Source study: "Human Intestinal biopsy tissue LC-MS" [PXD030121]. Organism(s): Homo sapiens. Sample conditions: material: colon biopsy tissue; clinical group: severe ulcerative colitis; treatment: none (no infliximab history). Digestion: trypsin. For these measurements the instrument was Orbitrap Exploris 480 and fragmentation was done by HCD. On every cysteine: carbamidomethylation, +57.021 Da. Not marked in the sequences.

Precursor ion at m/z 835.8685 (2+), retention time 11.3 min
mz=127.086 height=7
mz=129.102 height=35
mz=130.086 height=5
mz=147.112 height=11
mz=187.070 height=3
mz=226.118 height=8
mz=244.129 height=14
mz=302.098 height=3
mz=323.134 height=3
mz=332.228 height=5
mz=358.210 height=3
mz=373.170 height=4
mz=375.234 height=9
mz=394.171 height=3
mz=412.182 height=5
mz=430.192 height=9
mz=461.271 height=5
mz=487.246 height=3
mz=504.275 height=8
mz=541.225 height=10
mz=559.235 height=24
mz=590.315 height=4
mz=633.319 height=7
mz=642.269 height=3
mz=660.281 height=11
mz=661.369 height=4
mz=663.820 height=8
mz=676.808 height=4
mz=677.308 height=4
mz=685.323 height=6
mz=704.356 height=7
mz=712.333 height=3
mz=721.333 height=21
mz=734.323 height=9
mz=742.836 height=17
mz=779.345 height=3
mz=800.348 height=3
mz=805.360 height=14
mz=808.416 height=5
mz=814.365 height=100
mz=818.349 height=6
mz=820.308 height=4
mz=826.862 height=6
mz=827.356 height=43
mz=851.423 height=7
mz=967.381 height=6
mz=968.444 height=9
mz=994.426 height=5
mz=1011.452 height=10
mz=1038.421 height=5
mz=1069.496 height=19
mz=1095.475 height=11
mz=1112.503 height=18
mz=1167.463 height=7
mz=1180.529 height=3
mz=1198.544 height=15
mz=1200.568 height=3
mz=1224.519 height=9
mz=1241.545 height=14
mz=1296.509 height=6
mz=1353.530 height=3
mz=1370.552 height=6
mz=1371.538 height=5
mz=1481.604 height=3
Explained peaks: 147.112 is y1+ +K | 375.234 is y3+ +GK[Carbamyl] | 504.275 is y4+ +E | 633.319 is y5+ +E | 704.356 is y6+ +A | 851.423 is y7+ +F | 1011.452 is y8+ +C | 1112.503 is y9+ +T | 1241.545 is y10+ +E | 685.323 is y11++ +K | 742.836 is y12++ +D | 800.348 is y13++ +D | 187.070 is b2+ +AD | 302.098 is b3+ +D | 430.192 is b4+ +K | 559.235 is b5+ +E | 660.281 is b6+ +T | 820.308 is b7+ +C | 967.381 is b8+ +F | 1038.421 is b9+ +A | 1167.463 is b10+ +E | 1296.509 is b11+ +E | 1353.530 is b12+ +G | 129.102 is y1-H2O+ | 130.086 is y1-NH3+ | 358.210 is y3-NH3+ | 487.246 is y4-NH3+ | 994.426 is y8-NH3+ | 1095.475 is y9-NH3+ | 1224.519 is y10-NH3+ | 676.808 is y11-NH3++ | 734.323 is y12-NH3++ | 412.182 is b4-H2O+ | 541.225 is b5-H2O+ | 642.269 is b6-H2O+ | 826.862 is prec-H2O++ | 827.356 is prec-NH3++ | 244.129 is internal DK | 373.170 is internal DKE | 677.308 is y11-NH3++ 13C
Rank 1: ADDKETCFAEEGK[Carbamyl]K (90%)
Modified residues: carbamylation on K13; Molecular formula: C68H107N19O28S; Precursor mass error: -1.7 ppm; Share of listed intensity explained: 59%; Backbone bonds with an ion: 13 of 13; Species: Homo sapiens; Observed mass: 1669.722 Da